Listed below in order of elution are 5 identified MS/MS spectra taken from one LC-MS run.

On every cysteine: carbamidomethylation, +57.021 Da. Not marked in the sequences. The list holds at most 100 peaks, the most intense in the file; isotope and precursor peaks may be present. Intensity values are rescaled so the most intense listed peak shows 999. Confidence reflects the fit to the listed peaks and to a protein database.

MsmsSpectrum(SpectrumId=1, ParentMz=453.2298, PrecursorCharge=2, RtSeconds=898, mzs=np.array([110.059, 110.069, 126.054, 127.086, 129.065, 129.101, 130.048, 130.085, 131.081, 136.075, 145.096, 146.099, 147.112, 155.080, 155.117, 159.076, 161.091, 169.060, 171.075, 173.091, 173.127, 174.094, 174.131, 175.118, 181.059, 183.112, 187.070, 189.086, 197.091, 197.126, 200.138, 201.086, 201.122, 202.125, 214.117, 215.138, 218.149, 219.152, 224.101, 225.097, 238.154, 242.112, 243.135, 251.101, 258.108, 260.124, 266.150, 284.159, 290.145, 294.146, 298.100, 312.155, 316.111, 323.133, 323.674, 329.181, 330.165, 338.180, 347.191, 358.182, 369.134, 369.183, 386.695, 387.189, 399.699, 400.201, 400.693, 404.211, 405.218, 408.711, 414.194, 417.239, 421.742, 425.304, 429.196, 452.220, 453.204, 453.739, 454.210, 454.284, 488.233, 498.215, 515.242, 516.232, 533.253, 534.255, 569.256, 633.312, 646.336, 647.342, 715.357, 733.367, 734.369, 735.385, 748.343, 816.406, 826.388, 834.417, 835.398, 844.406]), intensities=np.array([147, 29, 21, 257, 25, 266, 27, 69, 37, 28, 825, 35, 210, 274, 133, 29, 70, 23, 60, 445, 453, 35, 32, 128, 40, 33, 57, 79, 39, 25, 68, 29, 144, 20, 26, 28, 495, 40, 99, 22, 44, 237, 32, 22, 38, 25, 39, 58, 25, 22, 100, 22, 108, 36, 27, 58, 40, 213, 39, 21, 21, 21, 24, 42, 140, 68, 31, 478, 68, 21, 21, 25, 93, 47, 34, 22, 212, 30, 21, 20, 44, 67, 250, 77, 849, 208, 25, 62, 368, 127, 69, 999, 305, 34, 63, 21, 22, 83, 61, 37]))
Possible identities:
* ATSIEGEAK (99%)
Modifications: none
Chemical formula: C37H64N10O16
Monoisotopic mass: 904.4502 Da
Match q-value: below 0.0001
Assignments: 129.101: y1-H2O | 130.085: y1-NH3 | 145.096: a2 | 146.099: a2 isotope | 147.112: y1 | 155.080: b2-H2O | 159.076: EG-CO internal | 161.091: TS-CO internal | 169.060: EG-H2O internal | 171.075: TS-H2O internal | 173.091: b2 | 174.094: b2 isotope | 187.070: EG internal | 189.086: TS internal | 200.138: y2-H2O | 201.086: EA internal | 201.122: y2-NH3 | 202.125: y2-NH3 isotope | 218.149: y2 | 219.152: y2 isotope | 242.112: b3-H2O | 258.108: GEA internal | 260.124: b3 | 298.100: EGE-H2O internal | 316.111: EGE internal | 323.674: y6^2 | 329.181: y3-H2O | 330.165: y3-NH3 | 347.191: y3 | 358.182: y7-H2O^2 | 387.189: y4-NH3 | 404.211: y4 | 405.218: y4 isotope | 408.711: y8-H2O^2 | 429.196: IEGE internal | 515.242: y5-H2O | 516.232: y5-NH3 | 533.253: y5 | 534.255: y5 isotope | 646.336: y6 | 647.342: y6 isotope | 715.357: y7-H2O | 733.367: y7 | 734.369: y7 isotope | 816.406: y8-H2O | 834.417: y8

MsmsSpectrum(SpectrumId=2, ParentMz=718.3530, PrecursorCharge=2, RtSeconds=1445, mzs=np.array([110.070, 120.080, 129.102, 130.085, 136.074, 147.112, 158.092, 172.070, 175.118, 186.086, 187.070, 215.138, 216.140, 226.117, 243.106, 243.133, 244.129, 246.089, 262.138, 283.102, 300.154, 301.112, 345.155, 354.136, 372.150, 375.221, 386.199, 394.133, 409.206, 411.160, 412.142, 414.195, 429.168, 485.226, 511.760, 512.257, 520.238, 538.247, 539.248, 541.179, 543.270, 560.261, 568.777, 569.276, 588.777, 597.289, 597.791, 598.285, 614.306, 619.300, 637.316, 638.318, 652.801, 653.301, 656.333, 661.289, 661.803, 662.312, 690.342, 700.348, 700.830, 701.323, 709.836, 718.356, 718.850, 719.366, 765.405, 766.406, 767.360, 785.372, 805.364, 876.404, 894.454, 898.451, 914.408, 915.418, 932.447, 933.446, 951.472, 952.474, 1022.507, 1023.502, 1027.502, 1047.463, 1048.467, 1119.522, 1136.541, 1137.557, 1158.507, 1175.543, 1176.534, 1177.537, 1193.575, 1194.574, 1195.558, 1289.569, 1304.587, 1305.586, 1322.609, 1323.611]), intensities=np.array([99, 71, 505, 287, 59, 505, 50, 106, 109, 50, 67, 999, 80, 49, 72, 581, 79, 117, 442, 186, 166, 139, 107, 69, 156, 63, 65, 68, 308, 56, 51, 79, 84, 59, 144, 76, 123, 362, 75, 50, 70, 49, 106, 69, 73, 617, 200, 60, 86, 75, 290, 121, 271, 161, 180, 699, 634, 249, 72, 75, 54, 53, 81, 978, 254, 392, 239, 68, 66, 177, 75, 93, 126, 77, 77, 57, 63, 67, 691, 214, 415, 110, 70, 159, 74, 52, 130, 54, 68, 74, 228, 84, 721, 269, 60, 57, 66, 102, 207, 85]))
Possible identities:
* IEGNAGEKVEFDK (99%)
Modifications: none
Chemical formula: C62H98N16O23
Monoisotopic mass: 1434.6991 Da
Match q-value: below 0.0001
Assignments: 120.080: F immonium | 129.102: y1-H2O | 130.085: y1-NH3 | 147.112: y1 | 158.092: NA-CO internal | 172.070: GN internal | 186.086: NA internal | 187.070: EG internal | 215.138: a2 | 216.140: a2 isotope | 243.106: GNA internal | 243.133: b2 | 244.129: y2-H2O | 262.138: y2 | 283.102: EGN-H2O internal | 300.154: b3 | 301.112: EGN internal | 372.150: EGNA internal | 386.199: a4 | 409.206: y3 | 414.195: b4 | 485.226: b5 | 511.760: y9^2 | 520.238: y4-H2O | 538.247: y4 | 539.248: y4 isotope | 560.261: y10-NH3^2 | 568.777: y10^2 | 569.276: y10^2 isotope | 588.777: y11-NH3^2 | 597.289: y11^2 | 597.791: y11^2 isotope | 619.300: y5-H2O | 637.316: y5 | 638.318: y5 isotope | 652.801: y12-H2O^2 | 653.301: y12-H2O^2 isotope | 661.803: y12^2 | 709.836: p-NH3^2 | 718.356: p^2 | 765.405: y6 | 766.406: y6 isotope | 894.454: y7 | 898.451: b9 | 933.446: y8-H2O | 951.472: y8 | 952.474: y8 isotope | 1022.507: y9 | 1023.502: y9 isotope | 1027.502: b10 | 1119.522: y10-NH3 | 1136.541: y10 | 1175.543: y11-H2O | 1176.534: y11-NH3 | 1177.537: y11-NH3 isotope | 1193.575: y11 | 1194.574: y11 isotope | 1289.569: b12 | 1304.587: y12-H2O | 1305.586: y12-NH3 | 1322.609: y12 | 1323.611: y12 isotope

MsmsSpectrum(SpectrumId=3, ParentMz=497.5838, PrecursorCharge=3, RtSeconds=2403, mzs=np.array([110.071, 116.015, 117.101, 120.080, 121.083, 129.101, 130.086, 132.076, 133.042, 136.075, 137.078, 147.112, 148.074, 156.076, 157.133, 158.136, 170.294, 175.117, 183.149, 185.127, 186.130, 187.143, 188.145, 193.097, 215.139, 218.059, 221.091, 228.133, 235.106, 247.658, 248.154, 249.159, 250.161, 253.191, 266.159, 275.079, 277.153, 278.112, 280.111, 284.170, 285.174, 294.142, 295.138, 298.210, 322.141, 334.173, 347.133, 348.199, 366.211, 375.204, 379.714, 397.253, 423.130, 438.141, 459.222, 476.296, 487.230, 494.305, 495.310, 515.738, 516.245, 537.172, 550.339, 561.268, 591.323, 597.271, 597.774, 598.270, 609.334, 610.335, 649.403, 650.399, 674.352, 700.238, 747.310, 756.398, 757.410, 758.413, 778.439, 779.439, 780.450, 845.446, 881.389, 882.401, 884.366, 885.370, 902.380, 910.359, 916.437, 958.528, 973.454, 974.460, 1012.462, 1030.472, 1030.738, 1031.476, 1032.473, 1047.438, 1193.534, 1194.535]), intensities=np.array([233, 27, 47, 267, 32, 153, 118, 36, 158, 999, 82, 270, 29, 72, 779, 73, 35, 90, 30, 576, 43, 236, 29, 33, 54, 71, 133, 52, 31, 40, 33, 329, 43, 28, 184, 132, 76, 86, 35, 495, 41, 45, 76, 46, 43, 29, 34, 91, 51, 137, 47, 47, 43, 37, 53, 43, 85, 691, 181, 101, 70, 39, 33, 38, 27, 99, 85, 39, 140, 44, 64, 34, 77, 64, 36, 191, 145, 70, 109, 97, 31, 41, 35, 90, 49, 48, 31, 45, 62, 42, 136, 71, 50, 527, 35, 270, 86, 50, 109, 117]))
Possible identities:
* IAIYGGCFDPIHK (99%)
Modifications: only the fixed ones
Chemical formula: C69H103N17O18S
Monoisotopic mass: 1489.7388 Da
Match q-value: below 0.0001
Assignments: 110.071: H immonium | 120.080: F immonium | 121.083: F immonium isotope | 129.101: y1-H2O | 130.086: y1-NH3 | 133.042: C(cam) immonium | 136.075: Y immonium | 137.078: Y immonium isotope | 147.112: y1 | 157.133: a2 | 158.136: a2 isotope | 185.127: b2 | 186.130: b2 isotope | 193.097: YG-CO internal | 218.059: GC internal | 221.091: YG internal | 247.658: y4^2 | 249.159: IY-CO internal | 250.161: IY-CO internal isotope | 266.159: y2-H2O | 275.079: GGC internal | 277.153: IY internal | 278.112: YGG internal | 284.170: y2 | 285.174: y2 isotope | 298.210: b3 | 334.173: IYG internal | 348.199: PIH internal | 397.253: y3 | 423.130: CFD internal | 438.141: YGGC internal | 476.296: y4-H2O | 487.230: y8^2 | 494.305: y4 | 495.310: y4 isotope | 515.738: y9^2 | 591.323: y5-H2O | 597.271: y10^2 | 597.774: y10^2 isotope | 598.270: y10^2 2nd isotope | 609.334: y5 | 610.335: y5 isotope | 756.398: y6 | 882.401: b8 | 916.437: y7 | 973.454: y8 | 974.460: y8 isotope | 1012.462: y9-H2O | 1030.472: y9 | 1031.476: y9 isotope | 1032.473: y9 2nd isotope | 1193.534: y10 | 1194.535: y10 isotope

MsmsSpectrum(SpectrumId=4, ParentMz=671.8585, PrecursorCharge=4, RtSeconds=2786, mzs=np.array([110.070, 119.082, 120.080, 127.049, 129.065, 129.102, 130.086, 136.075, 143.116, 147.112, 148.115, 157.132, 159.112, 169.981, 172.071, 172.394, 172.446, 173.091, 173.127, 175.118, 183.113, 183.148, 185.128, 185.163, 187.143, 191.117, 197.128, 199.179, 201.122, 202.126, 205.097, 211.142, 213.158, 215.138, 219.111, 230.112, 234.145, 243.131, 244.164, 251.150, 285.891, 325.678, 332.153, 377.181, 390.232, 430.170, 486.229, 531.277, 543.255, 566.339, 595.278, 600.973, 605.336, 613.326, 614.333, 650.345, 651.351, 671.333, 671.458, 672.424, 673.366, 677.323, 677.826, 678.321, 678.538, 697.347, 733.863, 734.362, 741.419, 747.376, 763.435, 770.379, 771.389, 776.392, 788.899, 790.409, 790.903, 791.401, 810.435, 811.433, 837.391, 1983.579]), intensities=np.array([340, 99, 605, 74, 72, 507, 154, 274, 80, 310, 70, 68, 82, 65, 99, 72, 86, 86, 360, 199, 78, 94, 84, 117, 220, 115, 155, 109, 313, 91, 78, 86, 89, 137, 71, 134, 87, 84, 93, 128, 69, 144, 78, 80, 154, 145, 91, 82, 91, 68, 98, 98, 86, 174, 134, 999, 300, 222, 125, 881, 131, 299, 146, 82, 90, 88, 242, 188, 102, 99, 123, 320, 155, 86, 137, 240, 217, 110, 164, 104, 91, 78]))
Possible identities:
* YEHINLPDKNEILITQIPYGSVK (90%)
Modifications: none
Chemical formula: C123H194N30O37
Monoisotopic mass: 2683.4221 Da
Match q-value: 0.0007
Assignments: 110.070: H immonium | 129.102: y1-H2O | 130.086: y1-NH3 | 136.075: Y immonium | 147.112: y1 | 148.115: y1 isotope | 325.678: y6^2 | 377.181: b6-NH3^2 | 390.232: y4 | 430.170: b3 | 543.255: b4 | 650.345: y6 | 651.351: y6 isotope | 677.323: b11^2 | 677.826: b11^2 isotope | 678.321: b11^2 2nd isotope | 697.347: PDKNEI internal | 733.863: b12^2 | 734.362: b12^2 isotope | 763.435: y7 | 770.379: b6 | 771.389: b6 isotope | 790.409: b13^2 | 790.903: b13^2 isotope | 791.401: b13^2 2nd isotope

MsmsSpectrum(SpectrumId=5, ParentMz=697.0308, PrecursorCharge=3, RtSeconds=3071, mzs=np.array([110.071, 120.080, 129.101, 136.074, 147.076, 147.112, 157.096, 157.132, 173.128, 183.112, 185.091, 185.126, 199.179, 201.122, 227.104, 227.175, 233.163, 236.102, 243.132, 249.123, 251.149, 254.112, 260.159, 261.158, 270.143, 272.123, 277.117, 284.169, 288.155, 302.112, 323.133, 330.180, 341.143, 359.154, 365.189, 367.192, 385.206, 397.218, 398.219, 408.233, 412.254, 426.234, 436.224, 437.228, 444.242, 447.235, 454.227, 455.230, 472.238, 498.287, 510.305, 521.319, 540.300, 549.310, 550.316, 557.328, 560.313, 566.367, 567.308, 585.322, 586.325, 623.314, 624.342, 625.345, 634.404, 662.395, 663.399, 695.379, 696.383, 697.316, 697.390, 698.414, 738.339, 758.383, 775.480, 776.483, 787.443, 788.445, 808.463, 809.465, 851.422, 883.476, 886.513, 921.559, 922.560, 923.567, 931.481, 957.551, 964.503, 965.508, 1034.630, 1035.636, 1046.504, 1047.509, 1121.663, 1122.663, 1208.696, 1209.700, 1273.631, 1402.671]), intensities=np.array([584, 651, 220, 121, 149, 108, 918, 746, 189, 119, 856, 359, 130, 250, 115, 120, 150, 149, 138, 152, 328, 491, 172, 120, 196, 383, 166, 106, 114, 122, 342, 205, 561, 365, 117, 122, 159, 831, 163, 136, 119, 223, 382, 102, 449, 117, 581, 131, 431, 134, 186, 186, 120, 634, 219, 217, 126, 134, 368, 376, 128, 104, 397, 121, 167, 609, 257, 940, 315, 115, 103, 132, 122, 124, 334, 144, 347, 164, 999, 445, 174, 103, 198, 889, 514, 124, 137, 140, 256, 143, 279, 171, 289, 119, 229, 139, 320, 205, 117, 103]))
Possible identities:
* AIEFLLENIDLEEEQRK (90%)
Modifications: none
Chemical formula: C92H149N23O32
Monoisotopic mass: 2088.0739 Da
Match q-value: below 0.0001
Assignments: 120.080: F immonium | 129.101: y1-H2O | 147.112: y1 | 157.132: a2 | 185.126: b2 | 560.313: y4 | 758.383: y12^2 | 931.481: y7 | 1046.504: y8 | 1047.509: y8 isotope | 1273.631: y10 | 1402.671: y11
Further peaks fit a co-eluting peptide: SPSSLLIANLHLQ, charge 2, m/z 696.89; its peaks: 147.076: y1 | 185.091: b2 | 260.159: y2 | 272.123: b3 | 359.154: b4 | 397.218: y3 | 472.238: b5 | 510.305: y4 | 585.322: b6 | 624.342: y5 | 695.379: y6 | 808.463: y7 | 1034.630: y9 | 1121.663: y10 | 1208.696: y11

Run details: Digestion: trypsin. Fragmentation by HCD; spectra measured on Orbitrap Exploris 480.